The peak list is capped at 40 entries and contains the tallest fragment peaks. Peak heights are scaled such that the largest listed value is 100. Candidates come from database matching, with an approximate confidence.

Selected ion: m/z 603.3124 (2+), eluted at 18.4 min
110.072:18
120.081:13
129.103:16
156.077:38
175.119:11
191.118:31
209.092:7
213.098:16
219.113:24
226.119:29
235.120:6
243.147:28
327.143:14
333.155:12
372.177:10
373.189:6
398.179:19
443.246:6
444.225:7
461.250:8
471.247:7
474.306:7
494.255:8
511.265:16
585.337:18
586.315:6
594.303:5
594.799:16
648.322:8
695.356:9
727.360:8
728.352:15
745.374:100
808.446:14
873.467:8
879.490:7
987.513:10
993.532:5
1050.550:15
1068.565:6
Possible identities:
1) AFNKPHLANGH (near certain, 99%)
Chemical formula: C54H80N18O14
Precursor mass error: +0.1 ppm
Intensity explained: 78%
Bond coverage: 9 of 10
Protein: Mitotic interactor and substrate of PLK1 (MISP, Q8IVT2)
Location: 233-243
Protein's organism: Homo sapiens
Observed mass: 1204.610 Da
Order taken from the database: A1-F2
Fragment ions:
156.077,y1
213.098,y2
327.143,y3
398.179,y4
511.265,y5
648.322,y6
745.374,y7
373.189,y7^2+
873.467,y8
987.513,y9
494.255,y9^2+
219.113,b2
333.155,b3
461.250,b4
695.356,b6
808.446,b7
879.490,b8
993.532,b9
1050.550,b10
728.352,y7-NH3
444.225,b4-NH3
191.118,a2
594.303,precursor-H2O^2+
594.799,precursor-NH3^2+
235.120,PH internal
243.147,NK internal
110.072,immonium H
120.081,immonium F

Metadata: The sample derives from Homo sapiens. Fragmentation mode: HCD.